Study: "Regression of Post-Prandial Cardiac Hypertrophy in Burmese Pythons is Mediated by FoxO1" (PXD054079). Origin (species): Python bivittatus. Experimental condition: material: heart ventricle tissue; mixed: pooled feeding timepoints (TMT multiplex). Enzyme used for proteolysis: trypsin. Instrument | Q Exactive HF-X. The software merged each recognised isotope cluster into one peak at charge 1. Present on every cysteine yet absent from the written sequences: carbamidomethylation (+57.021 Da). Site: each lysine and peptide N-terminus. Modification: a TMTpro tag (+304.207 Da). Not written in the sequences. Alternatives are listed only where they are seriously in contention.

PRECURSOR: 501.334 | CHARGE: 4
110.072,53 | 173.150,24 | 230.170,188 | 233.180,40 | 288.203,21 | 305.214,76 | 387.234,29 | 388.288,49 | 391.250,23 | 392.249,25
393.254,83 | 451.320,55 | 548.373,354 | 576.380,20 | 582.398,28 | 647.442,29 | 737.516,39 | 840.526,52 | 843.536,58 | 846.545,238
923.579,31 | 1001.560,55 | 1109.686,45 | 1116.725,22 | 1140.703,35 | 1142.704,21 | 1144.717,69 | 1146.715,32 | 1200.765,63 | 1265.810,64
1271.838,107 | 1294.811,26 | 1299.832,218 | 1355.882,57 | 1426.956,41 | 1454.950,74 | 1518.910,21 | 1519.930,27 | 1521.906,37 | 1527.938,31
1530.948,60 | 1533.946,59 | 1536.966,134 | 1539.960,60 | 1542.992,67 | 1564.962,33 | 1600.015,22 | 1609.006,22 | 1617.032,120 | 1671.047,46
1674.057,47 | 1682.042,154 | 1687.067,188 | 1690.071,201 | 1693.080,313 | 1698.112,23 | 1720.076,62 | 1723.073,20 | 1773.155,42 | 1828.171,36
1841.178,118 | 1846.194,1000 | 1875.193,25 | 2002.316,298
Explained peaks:
m/z 451.320: y1
m/z 548.373: y2
m/z 647.442: y3
m/z 1265.810: y6
m/z 737.516: b1
m/z 923.579: b3
m/z 1355.882: b4
m/z 1454.950: b5
m/z 1426.956: a5
m/z 2002.316: parent
m/z 305.214: tag ion
Candidate: KGEKVPK [0.90]
Modifications: only the fixed ones
Chemical formula: C67[13C]28H164N14[15N]8O22
Calculated monoisotopic mass: 2001.3093 Da
Cleavages seen: 5 of 6
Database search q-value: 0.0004
Taxon: Python bivittatus